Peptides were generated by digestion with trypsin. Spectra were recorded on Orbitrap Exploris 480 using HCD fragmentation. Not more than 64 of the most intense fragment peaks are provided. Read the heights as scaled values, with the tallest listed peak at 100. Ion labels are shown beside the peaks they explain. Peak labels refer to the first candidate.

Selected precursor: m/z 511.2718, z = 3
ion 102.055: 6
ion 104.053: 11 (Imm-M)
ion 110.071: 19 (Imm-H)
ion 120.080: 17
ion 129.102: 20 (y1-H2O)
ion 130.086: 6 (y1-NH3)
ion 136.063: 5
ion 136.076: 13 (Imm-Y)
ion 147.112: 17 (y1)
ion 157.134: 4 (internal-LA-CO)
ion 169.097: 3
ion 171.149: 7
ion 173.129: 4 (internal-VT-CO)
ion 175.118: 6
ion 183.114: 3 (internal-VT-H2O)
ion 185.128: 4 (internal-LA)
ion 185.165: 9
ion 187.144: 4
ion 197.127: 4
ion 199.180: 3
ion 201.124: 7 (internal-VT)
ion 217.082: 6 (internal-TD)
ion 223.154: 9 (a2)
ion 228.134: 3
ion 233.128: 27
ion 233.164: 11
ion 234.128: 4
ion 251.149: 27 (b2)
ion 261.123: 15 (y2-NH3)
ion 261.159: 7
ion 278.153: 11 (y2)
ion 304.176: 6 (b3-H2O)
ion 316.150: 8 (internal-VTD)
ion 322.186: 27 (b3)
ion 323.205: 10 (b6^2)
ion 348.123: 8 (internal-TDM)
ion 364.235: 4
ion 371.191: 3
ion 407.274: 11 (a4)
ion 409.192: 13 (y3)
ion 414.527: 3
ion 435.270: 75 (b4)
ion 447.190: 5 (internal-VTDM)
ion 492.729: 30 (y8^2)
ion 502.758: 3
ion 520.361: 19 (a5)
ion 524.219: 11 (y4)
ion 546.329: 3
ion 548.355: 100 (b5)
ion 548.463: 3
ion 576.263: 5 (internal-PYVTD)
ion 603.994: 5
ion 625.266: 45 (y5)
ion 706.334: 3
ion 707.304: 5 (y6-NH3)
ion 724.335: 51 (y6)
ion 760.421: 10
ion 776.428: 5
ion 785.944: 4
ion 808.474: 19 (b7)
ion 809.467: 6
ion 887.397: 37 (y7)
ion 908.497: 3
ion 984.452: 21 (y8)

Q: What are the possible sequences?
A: HLALLPYVTDMMK (prob. 99%)

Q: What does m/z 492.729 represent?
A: The signal at m/z 492.729 is annotated y8^2: the last 8 residues (PYVTDMMK), charge 2+.

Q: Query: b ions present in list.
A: b2, b3, b4, b5, b6 and b7.